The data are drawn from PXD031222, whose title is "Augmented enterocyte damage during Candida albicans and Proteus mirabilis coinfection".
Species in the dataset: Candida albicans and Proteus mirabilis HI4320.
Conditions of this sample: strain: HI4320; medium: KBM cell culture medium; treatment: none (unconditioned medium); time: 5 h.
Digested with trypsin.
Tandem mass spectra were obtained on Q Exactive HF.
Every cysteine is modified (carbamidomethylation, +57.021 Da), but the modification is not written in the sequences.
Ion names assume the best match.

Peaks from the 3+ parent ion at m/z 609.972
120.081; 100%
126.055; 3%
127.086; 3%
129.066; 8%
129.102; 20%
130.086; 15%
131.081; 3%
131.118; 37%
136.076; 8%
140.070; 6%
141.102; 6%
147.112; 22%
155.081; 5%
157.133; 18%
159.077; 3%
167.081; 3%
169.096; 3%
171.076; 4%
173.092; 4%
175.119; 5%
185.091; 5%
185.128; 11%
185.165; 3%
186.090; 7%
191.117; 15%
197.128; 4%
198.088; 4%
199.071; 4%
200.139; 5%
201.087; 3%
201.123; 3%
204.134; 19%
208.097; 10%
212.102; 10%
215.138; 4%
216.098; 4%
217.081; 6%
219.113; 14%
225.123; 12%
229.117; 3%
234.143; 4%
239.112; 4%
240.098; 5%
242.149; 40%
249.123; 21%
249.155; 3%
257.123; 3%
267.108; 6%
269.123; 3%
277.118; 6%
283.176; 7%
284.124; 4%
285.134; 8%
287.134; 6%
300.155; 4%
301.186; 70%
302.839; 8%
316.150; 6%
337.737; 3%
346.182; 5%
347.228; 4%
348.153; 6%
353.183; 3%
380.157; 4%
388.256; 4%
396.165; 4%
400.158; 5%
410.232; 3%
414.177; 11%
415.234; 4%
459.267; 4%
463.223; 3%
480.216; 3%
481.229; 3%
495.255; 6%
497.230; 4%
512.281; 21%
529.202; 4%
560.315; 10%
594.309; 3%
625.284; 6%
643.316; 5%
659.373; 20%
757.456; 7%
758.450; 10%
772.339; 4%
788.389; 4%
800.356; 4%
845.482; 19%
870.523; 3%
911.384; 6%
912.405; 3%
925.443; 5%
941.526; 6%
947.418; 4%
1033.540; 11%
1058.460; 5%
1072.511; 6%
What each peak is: 120.08 is immonium F, 129.10 is y1-H2O, 130.09 is y1-NH3, 147.11 is y1, 204.13 is y2, 225.12 is b2-NH3, 242.15 is b2, 269.12 is internal NPG, 283.18 is y3-H2O, 287.13 is internal QSA, 300.16 is internal ALD, 301.19 is y3, 353.18 is b3-NH3, 396.17 is internal FHE-H2O, 400.16 is internal DFH, 414.18 is internal FHE, 415.23 is y4, 463.22 is y8^2, 495.26 is y5-NH3, 512.28 is y5, 529.20 is internal DFHE, 788.39 is y7, 925.44 is y8, 1072.51 is y9
Sequence: LQQSALDFHEFPNPGK, 99%
Calculated monoisotopic mass: 1826.8951 Da; Matched intensity: 45%; Order taken from the database: L1-Q2, Q3-D7, E10-F11